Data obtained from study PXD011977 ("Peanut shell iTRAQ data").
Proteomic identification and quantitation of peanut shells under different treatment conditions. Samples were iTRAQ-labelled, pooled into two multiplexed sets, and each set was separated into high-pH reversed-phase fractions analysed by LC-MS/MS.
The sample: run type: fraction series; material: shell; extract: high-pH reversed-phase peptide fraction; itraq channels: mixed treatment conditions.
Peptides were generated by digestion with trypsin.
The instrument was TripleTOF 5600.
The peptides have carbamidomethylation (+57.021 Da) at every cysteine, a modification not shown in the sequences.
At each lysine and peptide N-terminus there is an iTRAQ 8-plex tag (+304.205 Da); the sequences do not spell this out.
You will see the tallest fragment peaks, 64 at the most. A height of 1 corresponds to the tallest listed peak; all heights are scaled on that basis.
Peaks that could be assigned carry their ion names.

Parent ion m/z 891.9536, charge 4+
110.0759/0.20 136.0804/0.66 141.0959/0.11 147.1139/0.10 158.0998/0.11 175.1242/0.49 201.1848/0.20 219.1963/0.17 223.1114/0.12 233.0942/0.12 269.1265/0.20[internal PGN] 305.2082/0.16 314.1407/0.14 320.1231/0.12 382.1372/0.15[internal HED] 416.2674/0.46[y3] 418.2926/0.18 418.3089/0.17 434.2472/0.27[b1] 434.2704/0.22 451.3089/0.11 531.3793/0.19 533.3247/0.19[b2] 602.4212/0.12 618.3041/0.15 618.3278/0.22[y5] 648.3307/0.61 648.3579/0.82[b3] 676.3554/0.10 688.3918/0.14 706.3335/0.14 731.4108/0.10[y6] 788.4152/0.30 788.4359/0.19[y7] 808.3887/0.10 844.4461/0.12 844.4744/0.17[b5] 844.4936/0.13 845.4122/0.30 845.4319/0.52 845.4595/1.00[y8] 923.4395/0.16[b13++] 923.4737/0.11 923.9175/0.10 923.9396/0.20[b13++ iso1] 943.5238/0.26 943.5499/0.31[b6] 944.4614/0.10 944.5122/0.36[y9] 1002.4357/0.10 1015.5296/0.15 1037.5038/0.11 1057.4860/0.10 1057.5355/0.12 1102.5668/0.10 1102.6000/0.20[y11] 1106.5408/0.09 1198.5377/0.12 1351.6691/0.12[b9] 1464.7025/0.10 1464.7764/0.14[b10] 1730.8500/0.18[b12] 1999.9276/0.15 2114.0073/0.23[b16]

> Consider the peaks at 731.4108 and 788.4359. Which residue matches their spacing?
The difference is 57.0251, which corresponds to glycine (G), residue mass 57.0215.

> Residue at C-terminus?
Residue: arginine (R).

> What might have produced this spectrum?
EVDPVVYNMLHEDPGNVSYSAVGGLSDQIR
Posterior probability: 0.99

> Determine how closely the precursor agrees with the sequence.
Using the theoretical m/z of 891.9450, one obtains an error of +9.6 ppm.

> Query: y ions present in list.
y3, y5, y6, y7, y8, y9 and y11.

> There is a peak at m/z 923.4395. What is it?
m/z 923.4395 = b13++; the first 13 residues (EVDPVVYNMLHED), charge 2+.

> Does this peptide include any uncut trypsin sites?
There are none.